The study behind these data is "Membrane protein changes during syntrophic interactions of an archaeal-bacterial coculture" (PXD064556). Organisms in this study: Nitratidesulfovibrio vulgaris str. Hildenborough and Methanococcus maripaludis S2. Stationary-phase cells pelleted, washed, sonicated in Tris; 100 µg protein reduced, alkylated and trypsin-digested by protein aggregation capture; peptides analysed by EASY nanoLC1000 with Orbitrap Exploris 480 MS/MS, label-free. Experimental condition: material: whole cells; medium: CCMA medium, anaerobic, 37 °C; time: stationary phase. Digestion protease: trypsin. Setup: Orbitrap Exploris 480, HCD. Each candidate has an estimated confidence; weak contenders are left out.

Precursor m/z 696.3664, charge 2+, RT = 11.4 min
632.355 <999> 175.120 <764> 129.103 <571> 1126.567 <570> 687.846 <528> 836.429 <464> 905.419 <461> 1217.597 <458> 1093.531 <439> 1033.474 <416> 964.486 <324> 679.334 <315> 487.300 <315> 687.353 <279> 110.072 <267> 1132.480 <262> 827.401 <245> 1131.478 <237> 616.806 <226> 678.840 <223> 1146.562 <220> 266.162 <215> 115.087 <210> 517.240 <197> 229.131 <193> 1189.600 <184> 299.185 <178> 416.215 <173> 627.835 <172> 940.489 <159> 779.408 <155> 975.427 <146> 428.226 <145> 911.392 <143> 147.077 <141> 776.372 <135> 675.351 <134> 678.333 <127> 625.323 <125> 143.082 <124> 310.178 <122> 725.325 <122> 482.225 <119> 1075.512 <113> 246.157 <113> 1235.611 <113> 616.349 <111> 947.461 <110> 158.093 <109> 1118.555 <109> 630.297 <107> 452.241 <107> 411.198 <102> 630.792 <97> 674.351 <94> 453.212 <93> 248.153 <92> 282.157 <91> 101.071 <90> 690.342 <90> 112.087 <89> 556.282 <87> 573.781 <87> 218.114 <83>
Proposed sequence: AAREQGYEQIAR, probability 90%
Formula: C58H94N20O20 | Calculated monoisotopic mass: 1390.6953 Da | Mass error: +16.5 ppm | Matched intensity: 55% | Bonds covered: 10 of 11 | Source protein: Nigerythrin (ngr, P30820) | Location: 53-64 | Protein's organism: Nitratidesulfovibrio vulgaris | Observed mass: 1390.718 Da | Order taken from the database: none
Ions assigned: 175.120 y(1) | 246.157 y(2) | 487.300 y(4) | 616.349 y(5) | 779.408 y(6) | 836.429 y(7) | 964.486 y(8) | 1093.531 y(9) | 625.323 y(10)++ | 143.082 b(2) | 299.185 b(3) | 428.226 b(4) | 556.282 b(5) | 776.372 b(7) | 905.419 b(8) | 453.212 b(8)++ | 1033.474 b(9) | 517.240 b(9)++ | 1146.562 b(10) | 573.781 b(10)++ | 1217.597 b(11) | 158.093 y(1)-NH3 | 229.131 y(2)-NH3 | 947.461 y(8)-NH3 | 1075.512 y(9)-H2O | 616.806 y(10)-NH3++ | 282.157 b(3)-NH3 | 411.198 b(4)-NH3 | 115.087 a(2) | 1189.600 a(11) | 687.353 prec-H2O++ | 687.846 prec-NH3++ | 101.071 immonium Q | 112.087 immonium R-NH3